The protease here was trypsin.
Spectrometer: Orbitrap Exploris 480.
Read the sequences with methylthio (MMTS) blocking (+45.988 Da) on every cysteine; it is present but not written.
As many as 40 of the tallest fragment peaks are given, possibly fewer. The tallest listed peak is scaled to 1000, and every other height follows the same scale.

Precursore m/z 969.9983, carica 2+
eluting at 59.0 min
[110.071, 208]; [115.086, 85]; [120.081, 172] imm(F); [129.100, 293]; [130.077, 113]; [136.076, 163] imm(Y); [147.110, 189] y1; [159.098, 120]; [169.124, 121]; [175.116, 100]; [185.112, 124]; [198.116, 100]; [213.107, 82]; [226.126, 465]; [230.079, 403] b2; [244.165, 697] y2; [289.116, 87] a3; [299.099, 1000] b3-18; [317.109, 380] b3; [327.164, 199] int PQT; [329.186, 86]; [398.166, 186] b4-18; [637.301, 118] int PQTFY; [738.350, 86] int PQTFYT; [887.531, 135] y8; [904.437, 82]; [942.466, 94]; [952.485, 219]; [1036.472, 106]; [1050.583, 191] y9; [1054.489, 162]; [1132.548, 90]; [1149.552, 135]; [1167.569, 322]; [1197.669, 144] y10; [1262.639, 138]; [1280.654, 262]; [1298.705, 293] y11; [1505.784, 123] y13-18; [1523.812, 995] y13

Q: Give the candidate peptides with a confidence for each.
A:
* DNSVPQTFYTTTNLIPK (confidence 99%)